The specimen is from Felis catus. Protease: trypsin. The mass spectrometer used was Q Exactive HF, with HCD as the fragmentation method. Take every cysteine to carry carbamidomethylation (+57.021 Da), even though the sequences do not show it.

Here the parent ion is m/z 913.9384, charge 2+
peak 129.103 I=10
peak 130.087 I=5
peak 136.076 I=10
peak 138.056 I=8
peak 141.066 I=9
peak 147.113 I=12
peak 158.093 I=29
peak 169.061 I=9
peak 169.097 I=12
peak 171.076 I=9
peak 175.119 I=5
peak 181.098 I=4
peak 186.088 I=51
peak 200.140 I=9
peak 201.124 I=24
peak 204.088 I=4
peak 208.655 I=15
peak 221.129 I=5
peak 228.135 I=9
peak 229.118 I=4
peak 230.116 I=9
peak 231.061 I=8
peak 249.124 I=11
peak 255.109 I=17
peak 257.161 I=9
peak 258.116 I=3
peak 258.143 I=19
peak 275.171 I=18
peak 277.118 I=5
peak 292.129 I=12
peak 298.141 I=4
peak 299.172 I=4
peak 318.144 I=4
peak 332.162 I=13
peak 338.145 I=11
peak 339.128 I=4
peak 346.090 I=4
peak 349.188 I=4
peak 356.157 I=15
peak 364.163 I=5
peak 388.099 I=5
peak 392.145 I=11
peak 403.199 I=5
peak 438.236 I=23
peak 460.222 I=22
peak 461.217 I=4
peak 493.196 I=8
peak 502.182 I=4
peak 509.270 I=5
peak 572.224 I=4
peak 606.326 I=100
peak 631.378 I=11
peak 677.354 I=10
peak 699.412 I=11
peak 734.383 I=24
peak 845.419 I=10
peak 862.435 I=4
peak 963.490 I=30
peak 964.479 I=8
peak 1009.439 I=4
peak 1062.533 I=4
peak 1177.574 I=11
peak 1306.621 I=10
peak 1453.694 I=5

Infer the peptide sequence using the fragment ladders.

The precursor appears at m/z 913.9384 with charge 2+; its neutral mass is 1825.862 Da.

Start at 19.018 (water plus a proton) and follow the y series from the C-terminus:
y1 147.113: +128.095 = K
y2 275.171: +128.058 = Q
y3 438.236: +163.065 = Y
y4 509.270: +71.034 = A
y5 606.326: +97.056 = P
y6 677.354: +71.028 = A
y7 734.383: +57.029 = G
y8 862.435: +128.052 = Q
y9 963.490: +101.055 = T
y11 1177.574: +214.084 = possibly D + V (order not shown)
y12 1306.621: +129.047 = E
y13 1453.694: +147.073 = F
MH+ minus the last y ion: 373.18 = a gap, not read here

From these steps alone: <gap 373.18>FE<gap 214.084>TQGAPAYQK.

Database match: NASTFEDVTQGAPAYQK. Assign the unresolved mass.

NAST weighs 373.160, for the gap of 373.18.
DV weighs 214.095, for the gap of 214.084.
Peptide mass: 1825.848 Da (calculated).

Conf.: almost certain
Peak identities:
y1 +K: 147.113
y2 +Q: 275.171
y3 +Y: 438.236
y4 +A: 509.270
y5 +P: 606.326
y6 +A: 677.354
y7 +G: 734.383
y8 +Q: 862.435
y9 +T: 963.490
y11 +DV: 1177.574
y12 +E: 1306.621
y13 +F: 1453.694
b2 +NA: 186.088
y1-H2O: 129.103
y1-NH3: 130.087
y2-H2O: 257.161
y2-NH3: 258.143
y8-NH3: 845.419
b2-NH3: 169.061
b3-H2O: 255.109
b4-H2O: 356.157
a2: 158.093
int(AP): 169.097
int(VT): 201.124
int(TF-CO): 221.129
int(TQ): 230.116
int(TF): 249.124
int(FE): 277.118
int(YQ): 292.129
int(PAY): 332.162
int(FED): 392.145
int(APAY): 403.199
int(PAYQ): 460.222
int(TFED): 493.196
immonium Y: 136.076